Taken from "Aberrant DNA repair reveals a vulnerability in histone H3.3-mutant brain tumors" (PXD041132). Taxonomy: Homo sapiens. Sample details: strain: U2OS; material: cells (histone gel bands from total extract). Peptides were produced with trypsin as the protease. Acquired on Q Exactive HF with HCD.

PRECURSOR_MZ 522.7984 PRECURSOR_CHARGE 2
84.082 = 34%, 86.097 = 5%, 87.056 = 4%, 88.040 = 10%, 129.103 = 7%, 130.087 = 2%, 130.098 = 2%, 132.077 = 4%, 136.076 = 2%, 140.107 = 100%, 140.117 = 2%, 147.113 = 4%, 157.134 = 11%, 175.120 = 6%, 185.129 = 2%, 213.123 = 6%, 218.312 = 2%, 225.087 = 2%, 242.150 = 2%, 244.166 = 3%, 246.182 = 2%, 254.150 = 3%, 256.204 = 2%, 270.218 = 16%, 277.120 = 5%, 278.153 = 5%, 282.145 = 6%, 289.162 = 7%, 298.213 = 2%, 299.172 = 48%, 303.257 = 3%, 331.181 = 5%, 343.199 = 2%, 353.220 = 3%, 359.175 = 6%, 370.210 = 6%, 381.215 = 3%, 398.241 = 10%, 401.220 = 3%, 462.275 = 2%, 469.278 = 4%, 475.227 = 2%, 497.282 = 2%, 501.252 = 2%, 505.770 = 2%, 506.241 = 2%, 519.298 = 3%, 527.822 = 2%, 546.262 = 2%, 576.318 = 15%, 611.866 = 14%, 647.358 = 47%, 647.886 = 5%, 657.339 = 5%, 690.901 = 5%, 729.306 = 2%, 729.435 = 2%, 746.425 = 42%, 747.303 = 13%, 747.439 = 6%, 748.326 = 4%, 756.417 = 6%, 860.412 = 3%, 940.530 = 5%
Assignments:
147.11 y1
278.15 y2
462.28 y3
519.30 y4
576.32 y5
647.36 y6
746.43 y7
299.17 b2
398.24 b3
469.28 b4
129.10 y1-H2O
130.09 y1-NH3
282.15 b2-NH3
381.22 b3-NH3
87.06 a1
370.21 internal AGGK(+56.03)
84.08 imm(K-NH3)
Match: NK(+56.03)VAGGK(+56.03)MK
Chance of being right: 90%
Other contenders: none close
Theoretical neutral mass: 1043.5798 Da
Mass error: +2.4 ppm
Explained intensity: 44%
Bonds covered: 7 of 8
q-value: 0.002
Protein: Probable ATP-dependent RNA helicase DDX47 (DDX47, Q9H0S4)
Neutral mass: 1043.582 Da